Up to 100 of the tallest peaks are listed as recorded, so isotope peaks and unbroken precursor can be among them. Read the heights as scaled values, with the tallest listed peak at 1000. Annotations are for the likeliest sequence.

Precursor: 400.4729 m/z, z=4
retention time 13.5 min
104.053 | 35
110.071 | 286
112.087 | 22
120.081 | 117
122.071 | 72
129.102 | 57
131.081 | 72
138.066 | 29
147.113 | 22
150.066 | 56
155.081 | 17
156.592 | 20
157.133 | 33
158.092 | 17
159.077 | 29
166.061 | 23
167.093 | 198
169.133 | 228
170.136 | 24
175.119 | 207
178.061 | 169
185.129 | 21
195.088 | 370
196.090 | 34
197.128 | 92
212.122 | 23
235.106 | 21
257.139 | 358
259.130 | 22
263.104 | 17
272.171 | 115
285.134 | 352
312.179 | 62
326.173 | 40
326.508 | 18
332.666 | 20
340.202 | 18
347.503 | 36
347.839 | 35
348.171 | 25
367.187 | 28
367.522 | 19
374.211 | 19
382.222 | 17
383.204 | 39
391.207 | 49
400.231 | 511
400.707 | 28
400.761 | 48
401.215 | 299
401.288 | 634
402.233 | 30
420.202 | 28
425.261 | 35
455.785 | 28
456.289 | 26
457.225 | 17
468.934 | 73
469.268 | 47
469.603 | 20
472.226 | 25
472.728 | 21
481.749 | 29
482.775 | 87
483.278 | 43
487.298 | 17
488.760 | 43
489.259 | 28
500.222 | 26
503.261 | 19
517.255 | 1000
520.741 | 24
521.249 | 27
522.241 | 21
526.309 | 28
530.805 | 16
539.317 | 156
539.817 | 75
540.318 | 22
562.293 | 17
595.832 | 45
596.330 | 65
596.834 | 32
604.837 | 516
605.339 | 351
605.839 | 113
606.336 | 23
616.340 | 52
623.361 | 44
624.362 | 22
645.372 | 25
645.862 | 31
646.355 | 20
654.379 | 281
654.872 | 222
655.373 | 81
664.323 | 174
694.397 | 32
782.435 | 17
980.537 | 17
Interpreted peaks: 104.053 (immonium M) | 110.071 (immonium H) | 112.087 (immonium R-NH3) | 156.592 (y2++) | 158.092 (y1-NH3) | 167.093 (a2) | 169.133 (int. PV-CO) | 170.136 (int. PV-CO iso1) | 175.119 (y1) | 195.088 (b2) | 196.090 (b2 iso1) | 197.128 (int. PV) | 312.179 (y2) | 326.173 (b9+++) | 326.508 (b9+++ iso1) | 391.207 (b4) | 425.261 (y3) | 468.934 (y12+++) | 469.268 (y12+++ iso1) | 469.603 (y12+++ iso2) | 482.775 (y8++) | 483.278 (y8++ iso1) | 488.760 (b9++) | 489.259 (b9++ iso1) | 526.309 (y4) | 530.805 (y9-NH3++) | 539.317 (y9++) | 539.817 (y9++ iso1) | 540.318 (y9++ iso2) | 595.832 (y10-H2O++) | 596.330 (y10-H2O++ iso1) | 596.834 (y10-H2O++ iso2) | 604.837 (y10++) | 605.339 (y10++ iso1) | 605.839 (y10++ iso2) | 606.336 (y10++ iso3) | 623.361 (y5) | 624.362 (y5 iso1) | 645.372 (y11-H2O++) | 645.862 (y11-NH3++) | 694.397 (y6)
Possible identities:
1. GHPVMLNRAPTLHR, probability 99%
Cleavages seen: 10 of 13
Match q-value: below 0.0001
Species: Akkermansia muciniphila
Measured neutral mass: 1597.862 Da

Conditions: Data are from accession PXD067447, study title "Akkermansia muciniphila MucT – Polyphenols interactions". Species of origin: Akkermansia muciniphila ATCC BAA-835. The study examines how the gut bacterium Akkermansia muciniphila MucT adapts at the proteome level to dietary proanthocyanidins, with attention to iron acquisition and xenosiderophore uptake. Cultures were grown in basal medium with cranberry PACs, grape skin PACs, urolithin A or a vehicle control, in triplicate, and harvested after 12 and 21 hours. Experimental condition: strain: MucT (ATCC BAA-835); material: cells; medium: basal medium; treatment: vehicle control; time: 21 h. Proteins were proteolysed with trypsin. Instrument used: Orbitrap Exploris 480. Fragmentation used: HCD.